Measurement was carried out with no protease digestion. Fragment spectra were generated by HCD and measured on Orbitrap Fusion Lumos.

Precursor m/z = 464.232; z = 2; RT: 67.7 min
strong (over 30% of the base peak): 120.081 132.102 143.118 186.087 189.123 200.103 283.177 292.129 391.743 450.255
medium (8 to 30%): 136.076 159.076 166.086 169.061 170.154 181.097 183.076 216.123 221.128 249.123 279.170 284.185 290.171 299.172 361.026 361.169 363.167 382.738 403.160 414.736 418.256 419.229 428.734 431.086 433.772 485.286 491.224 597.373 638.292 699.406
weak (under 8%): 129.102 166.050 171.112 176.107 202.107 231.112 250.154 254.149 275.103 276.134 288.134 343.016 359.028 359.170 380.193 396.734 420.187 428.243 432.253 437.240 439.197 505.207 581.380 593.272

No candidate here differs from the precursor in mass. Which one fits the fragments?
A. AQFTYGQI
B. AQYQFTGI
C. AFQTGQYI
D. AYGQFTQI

B fits best. Matched b and y ions: 2 for A, 8 for B, 1 for C and 3 for D.

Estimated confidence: 99%
Interpreted peaks: 120.081 = immonium F; 132.102 = y(1); 136.076 = immonium Y; 171.112 = y(2)-H2O; 183.076 = b(2)-NH3; 189.123 = y(2); 200.103 = b(2); 290.171 = y(3); 363.167 = b(3); 419.229 = y(4)-H2O; 420.187 = int(QYQ); 437.240 = y(4); 439.197 = int(YQF); 491.224 = b(4); 638.292 = b(5)